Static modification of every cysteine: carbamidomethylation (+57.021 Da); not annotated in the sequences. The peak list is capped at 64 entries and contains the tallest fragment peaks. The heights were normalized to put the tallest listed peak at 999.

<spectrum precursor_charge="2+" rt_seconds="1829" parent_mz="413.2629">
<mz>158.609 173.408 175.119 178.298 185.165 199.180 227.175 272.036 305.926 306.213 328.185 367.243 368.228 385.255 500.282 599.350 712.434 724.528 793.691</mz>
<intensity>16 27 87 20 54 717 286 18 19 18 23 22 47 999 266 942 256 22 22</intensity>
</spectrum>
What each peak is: 175.119 (y1), 385.255 (y3), 500.282 (y4), 599.350 (y5), 712.434 (y6), 227.175 (b2), 367.243 (y3-H2O), 368.228 (y3-NH3), 199.180 (a2), 328.185 (internal-LVD)
Suggested sequence: LLVDPLR
Reliability: confident
Elemental formula: C38H68N10O10; Monoisotopic mass: 824.5120 Da; Share of listed intensity explained: 94%; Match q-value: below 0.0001; Protein match: Riboflavin biosynthesis protein RibD (ribD2, A0A0D8FST3); Location: 302-308; Residues whose order the peaks leave open: P5-L6

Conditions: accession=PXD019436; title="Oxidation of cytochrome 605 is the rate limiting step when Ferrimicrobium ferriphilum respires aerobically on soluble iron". Source species: Ferrimicrobium acidiphilum DSM 19497. Experimental condition: strain: DSM 19497; material: cells. The peptides come from proteins digested with trypsin. Instrument = Orbitrap Fusion; fragmentation = HCD.